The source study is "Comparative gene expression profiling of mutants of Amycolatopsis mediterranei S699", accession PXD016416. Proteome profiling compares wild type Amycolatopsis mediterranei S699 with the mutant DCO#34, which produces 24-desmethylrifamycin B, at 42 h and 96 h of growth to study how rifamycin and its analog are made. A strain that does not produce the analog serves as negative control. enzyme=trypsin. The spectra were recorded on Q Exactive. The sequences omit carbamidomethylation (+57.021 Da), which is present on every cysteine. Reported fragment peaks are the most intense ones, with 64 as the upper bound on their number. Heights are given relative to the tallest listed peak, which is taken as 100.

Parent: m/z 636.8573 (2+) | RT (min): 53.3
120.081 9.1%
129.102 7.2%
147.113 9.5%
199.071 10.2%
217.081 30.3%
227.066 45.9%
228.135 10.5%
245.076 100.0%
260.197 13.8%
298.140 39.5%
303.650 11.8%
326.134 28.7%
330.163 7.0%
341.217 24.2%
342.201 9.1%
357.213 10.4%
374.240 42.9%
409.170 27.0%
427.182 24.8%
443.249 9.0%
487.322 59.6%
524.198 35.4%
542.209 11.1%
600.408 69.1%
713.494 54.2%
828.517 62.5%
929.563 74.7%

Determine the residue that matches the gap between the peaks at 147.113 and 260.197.
Measured gap 113.084 versus residue mass 113.084: a match to leucine or isoleucine (L/I).

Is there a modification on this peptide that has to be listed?
No reportable modification.

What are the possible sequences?
EDVTDIILNLK
ID confidence: 0.99

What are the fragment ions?
147.113 (y(1) +K), 260.197 (y(2) +L), 374.240 (y(3) +N), 487.322 (y(4) +L), 600.408 (y(5) +I), 713.494 (y(6) +I), 828.517 (y(7) +D), 929.563 (y(8) +T), 245.076 (b(2) +ED), 129.102 (y(1)-H2O), 357.213 (y(3)-NH3), 227.066 (b(2)-H2O), 326.134 (b(3)-H2O), 427.182 (b(4)-H2O), 542.209 (b(5)-H2O), 217.081 (a(2)), 228.135 (int(LN)), 330.163 (int(TDI)), 341.217 (int(ILN)), 342.201 (int(DII)), 443.249 (int(TDII))

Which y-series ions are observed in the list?
y1, y2, y3, y4, y5, y6, y7 and y8.

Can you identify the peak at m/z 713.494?
The peak at m/z 713.494 comes from y(6), that is, the last 6 residues (IILNLK), charge 1+.